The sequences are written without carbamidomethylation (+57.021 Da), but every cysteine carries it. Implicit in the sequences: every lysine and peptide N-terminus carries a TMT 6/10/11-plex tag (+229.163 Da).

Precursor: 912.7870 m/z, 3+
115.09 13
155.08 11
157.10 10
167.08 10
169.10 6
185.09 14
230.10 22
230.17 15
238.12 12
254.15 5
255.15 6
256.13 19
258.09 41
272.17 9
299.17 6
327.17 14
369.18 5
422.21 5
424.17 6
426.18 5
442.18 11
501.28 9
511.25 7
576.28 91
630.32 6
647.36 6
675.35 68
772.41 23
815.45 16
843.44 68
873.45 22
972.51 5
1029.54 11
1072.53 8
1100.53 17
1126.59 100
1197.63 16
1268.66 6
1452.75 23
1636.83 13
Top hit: SSGDVPAPCPSPSAAPGVGSVEQTPR
Reliability: 0.99
Other possibilities: -
Modifications: only the fixed ones
Elemental formula: C112[13C]4H187N32[15N]O41S
Theoretical neutral mass: 2735.3387 Da
Precursor mass error: +0.2 ppm
Matched intensity: 96%
Bonds covered: 15 of 25
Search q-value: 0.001
Protein: Cyclin-dependent kinase inhibitor 1C (CDKN1C, P49918)
Protein positions: 287-312
Taxon: Homo sapiens
Precursor neutral mass: 2735.339 Da
Residues whose order the peaks leave open: S1-D4, P8-C9, P10-S11, P12-S13, G19-V21, Q23-T24, P25-R26
Assigned peaks:
1126.59	y11
576.28	b4
675.35	b5
843.44	b7
258.09	int(PC)
772.41	b6
1452.75	y15
873.45	y8
230.10	int(PC-28)
256.13	int(PSA)
1100.53	b9
815.45	a7
1197.63	y12
230.17	tag ion
185.09	int(PS)
327.17	int(QTP)
1636.83	y17
238.12	int(PSA-18)
442.18	int(PCPS)
155.08	int(PG)
1029.54	y10
167.08	int(PS-18)
157.10	int(GV)
272.17	y2
501.28	y4
1072.53	y22-17^2
511.25	int(PSPSAA)
1268.66	y13
630.32	y5
169.10	int(PA)
647.36	a5
255.15	y2-17
426.18	int(PAPC)
972.51	y9
254.15	int(PGV)
369.18	int(GDVP)

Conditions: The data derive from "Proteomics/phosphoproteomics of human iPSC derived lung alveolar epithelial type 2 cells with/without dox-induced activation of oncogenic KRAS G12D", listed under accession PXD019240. Sample species: Homo sapiens. Sample conditions: strain: iPSC line with NKX2-1 GFP and SFTPC tdTomato reporters; material: iPSC-derived alveolar epithelial type 2 cells; genotype: doxycycline-inducible KRAS G12D in AAVS1; extract: whole proteome; tmt mix: doxycycline vs vehicle. The peptides result from digestion with trypsin. Instrument of acquisition: Q Exactive HF-X. Fragment m/z values are singly charged equivalents where a charge could be assigned, and as recorded otherwise.